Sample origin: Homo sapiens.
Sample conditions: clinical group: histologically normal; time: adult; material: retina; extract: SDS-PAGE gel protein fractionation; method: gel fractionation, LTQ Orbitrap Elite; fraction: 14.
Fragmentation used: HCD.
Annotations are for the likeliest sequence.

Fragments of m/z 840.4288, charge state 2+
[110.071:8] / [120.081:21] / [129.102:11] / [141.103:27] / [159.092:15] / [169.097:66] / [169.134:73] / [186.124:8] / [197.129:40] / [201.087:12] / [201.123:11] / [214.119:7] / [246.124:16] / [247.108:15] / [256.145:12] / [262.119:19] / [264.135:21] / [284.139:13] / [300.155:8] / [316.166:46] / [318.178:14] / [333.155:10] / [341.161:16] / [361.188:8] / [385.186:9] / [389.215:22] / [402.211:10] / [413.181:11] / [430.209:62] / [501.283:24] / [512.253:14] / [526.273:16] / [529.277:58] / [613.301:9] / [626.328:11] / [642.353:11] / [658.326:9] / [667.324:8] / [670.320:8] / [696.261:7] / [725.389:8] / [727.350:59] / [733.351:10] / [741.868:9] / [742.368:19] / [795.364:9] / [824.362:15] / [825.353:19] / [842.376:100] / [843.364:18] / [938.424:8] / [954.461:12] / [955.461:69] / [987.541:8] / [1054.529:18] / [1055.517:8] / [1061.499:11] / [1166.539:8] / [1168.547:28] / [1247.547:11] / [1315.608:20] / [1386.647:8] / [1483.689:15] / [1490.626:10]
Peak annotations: y3+ at 318.178; y4+ at 389.215; y5+ at 526.273; y6+ at 613.301; y7+ at 670.320; y8+ at 727.350; y9+ at 842.376; y10+ at 955.461; y11+ at 1054.529; y13++ at 658.326; y15++ at 742.368; b2+ at 197.129; b6+ at 626.328; y1-H2O+ at 129.102; y9-H2O+ at 824.362; y9-NH3+ at 825.353; y9-NH3++ at 413.181; y10-NH3+ at 938.424; a2+ at 169.134; int(PA-CO) at 141.103; int(PA) at 169.097; int(NV-CO) at 186.124; int(NV) at 214.119; int(FN) at 262.119; int(PAF) at 316.166; int(AFN) at 333.155; int(FNV) at 361.188; int(PAFN) at 430.209; int(PAFNV) at 529.277; immonium H at 110.071; immonium F at 120.081
Ranking:
#1 PVPAFNVIN(deam)GGSHAGNK (99%)
Modifications: deamidation on N9; Molecular formula: C74H114N22O23; Monoisotopic mass: 1678.8427 Da; Stretches of unproven order: P1-V2, P3-A4, F5-N6, G15-K17